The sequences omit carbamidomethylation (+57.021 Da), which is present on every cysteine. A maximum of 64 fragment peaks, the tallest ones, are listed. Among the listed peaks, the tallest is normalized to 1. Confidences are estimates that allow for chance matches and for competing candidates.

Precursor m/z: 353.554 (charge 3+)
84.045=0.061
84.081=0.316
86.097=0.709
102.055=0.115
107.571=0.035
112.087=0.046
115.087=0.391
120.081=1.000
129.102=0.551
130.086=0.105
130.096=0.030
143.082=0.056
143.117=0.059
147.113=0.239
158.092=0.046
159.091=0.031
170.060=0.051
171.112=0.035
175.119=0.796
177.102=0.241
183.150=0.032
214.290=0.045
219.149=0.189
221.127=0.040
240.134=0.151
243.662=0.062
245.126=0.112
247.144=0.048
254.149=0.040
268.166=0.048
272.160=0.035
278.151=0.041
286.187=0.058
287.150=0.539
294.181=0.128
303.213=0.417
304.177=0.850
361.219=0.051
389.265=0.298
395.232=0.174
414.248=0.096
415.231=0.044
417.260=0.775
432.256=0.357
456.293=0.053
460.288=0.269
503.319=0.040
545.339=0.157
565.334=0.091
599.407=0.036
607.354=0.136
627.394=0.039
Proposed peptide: FRIPLEKR [0.99]
Formula: C49H83N15O11; Monoisotopic mass: 1057.6396 Da; Intensity explained: 65%; Bond coverage: 7 of 7; Residues the ladder does not order: none
Peak annotations: 84.05 -> immonium E-H2O, 84.08 -> immonium K-NH3, 86.10 -> immonium L/I, 102.06 -> immonium E, 112.09 -> immonium R-NH3, 120.08 -> immonium F, 158.09 -> y1-NH3, 175.12 -> y1, 286.19 -> y2-NH3, 287.15 -> b2-NH3, 303.21 -> y2, 304.18 -> b2, 389.27 -> a3, 414.25 -> y3-H2O, 415.23 -> y3-NH3, 417.26 -> b3, 432.26 -> y3, 456.29 -> y7++, 545.34 -> y4, 627.39 -> b5

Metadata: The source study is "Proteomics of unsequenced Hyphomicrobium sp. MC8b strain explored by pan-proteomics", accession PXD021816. Source organism: Hyphomicrobium sp. MC8b. Recorded for this sample: strain: MC8b; material: cells; medium: mineral minimal medium; time: exponential phase; genome: PRJEB40967. Cleavage enzyme: trypsin. Tandem mass spectra were obtained on Q Exactive HF.